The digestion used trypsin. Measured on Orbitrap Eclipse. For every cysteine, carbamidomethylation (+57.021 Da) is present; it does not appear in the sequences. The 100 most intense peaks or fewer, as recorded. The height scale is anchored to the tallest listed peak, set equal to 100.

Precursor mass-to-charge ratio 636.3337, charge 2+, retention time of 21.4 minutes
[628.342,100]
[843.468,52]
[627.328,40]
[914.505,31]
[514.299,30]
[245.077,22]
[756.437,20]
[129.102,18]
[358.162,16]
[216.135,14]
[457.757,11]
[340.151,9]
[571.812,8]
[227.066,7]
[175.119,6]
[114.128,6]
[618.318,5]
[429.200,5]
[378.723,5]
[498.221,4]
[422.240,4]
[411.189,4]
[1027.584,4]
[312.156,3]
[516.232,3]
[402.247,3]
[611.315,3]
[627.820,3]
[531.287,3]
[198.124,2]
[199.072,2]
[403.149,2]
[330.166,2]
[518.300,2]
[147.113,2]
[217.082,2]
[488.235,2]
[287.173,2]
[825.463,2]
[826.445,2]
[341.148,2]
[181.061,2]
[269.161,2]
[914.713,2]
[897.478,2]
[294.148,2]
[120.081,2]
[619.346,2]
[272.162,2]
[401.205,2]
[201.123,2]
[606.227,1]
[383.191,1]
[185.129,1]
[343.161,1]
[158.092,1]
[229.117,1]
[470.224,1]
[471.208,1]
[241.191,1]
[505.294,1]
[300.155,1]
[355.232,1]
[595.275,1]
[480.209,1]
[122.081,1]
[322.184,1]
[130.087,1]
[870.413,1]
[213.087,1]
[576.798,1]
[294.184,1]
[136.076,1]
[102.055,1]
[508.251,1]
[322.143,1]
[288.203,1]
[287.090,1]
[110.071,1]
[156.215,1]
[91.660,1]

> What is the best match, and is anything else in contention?
EDLASKPENIR (firm)

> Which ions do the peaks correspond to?
a1 = 102.055; y1-NH3 = 158.092; y1 = 175.119; internal-LA = 185.129; internal-SK-H2O = 198.124; internal-DL-CO = 201.123; internal-SK = 216.135; a2 = 217.082; b2-H2O = 227.066; internal-DL = 229.117; b2 = 245.077; internal-ASK-H2O = 269.161; internal-LAS = 272.162; internal-ASK = 287.173; y2 = 288.203; internal-DLA = 300.155; a3 = 330.166; b3-H2O = 340.151; internal-PEN = 341.148; b3 = 358.162; y6²⁺ = 378.723; a4 = 401.205; y3 = 402.247; b4-H2O = 411.189; y7²⁺ = 422.240; b4 = 429.200; y8²⁺ = 457.757; a5 = 488.235; b5-H2O = 498.221; y9-H2O²⁺ = 505.294; y9²⁺ = 514.299; b5 = 516.232; y4 = 531.287; y10²⁺ = 571.812; y5-NH3 = 611.315; precursor-H2O²⁺ = 627.328; precursor-NH3²⁺ = 627.820; y5 = 628.342; y6 = 756.437; y7-H2O = 825.463; y7-NH3 = 826.445; y7 = 843.468; b8 = 870.413; y8-NH3 = 897.478; y8 = 914.505; y9 = 1027.584

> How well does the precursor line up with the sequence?
theoretical_mz=636.3331; error=+0.9 ppm.